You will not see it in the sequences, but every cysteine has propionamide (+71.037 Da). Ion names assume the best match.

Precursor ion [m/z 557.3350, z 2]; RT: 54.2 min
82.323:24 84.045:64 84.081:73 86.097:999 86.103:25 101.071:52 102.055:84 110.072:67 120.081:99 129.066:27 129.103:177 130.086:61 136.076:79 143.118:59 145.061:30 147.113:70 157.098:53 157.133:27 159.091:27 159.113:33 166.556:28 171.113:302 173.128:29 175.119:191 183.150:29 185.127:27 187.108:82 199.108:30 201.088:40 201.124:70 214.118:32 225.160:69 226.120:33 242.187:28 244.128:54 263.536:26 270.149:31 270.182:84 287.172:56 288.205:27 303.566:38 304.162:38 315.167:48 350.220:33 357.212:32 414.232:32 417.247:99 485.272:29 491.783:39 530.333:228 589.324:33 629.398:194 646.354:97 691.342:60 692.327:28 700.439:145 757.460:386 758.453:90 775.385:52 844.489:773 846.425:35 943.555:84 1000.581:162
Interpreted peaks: 86.097: immonium L/I; 844.489: y8; 757.460: y7; 171.113: b2; 530.333: y4; 629.398: y5; 175.119: y1; 129.103: int GV-CO; 1000.581: y10; 700.439: y6; 417.247: y3; 943.555: y9; 102.055: immonium E; 270.182: b3; 187.108: int VS; 84.045: immonium E-H2O; 143.118: a2; 244.128: int GVS; 157.098: int GV; 101.071: int GA-CO; 315.167: int VSGA; 491.783: y10-H2O++; 304.162: y2; 159.113: int VS-CO; 226.120: int GVS-H2O; 357.212: b4; 414.232: b5; 145.061: int SG; 485.272: b6; 242.187: a3; 129.066: int GA
Suggested sequence: LGVSGAVLLER
How sure: near certain
Mods: none
Chemical formula: C49H88N14O15
Calculated mass: 1112.6554 Da
Mass error: +0.1 ppm
Intensity explained: 75%
Organism: Bos taurus
Neutral mass: 1112.655 Da

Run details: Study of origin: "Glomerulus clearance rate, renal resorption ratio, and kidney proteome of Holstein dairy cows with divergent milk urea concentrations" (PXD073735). The sample was prepared from Bos taurus. The study asks why Holstein dairy cows with high milk urea concentrations have lower renal clearance of urea, uric acid and creatinine. It compares renal clearance and the kidney cortex and medulla proteome of 9 high-milk-urea cows with 9 low-milk-urea cows kept on the same diet. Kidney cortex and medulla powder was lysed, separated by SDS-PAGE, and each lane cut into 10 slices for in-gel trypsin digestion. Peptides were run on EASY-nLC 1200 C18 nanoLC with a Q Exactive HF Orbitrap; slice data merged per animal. Experimental condition: strain: German Holstein; material: kidney cortex and medulla; medium: total mixed ration, 15% crude protein. Proteins were subjected to digestion with trypsin. Recorded on Q Exactive HF.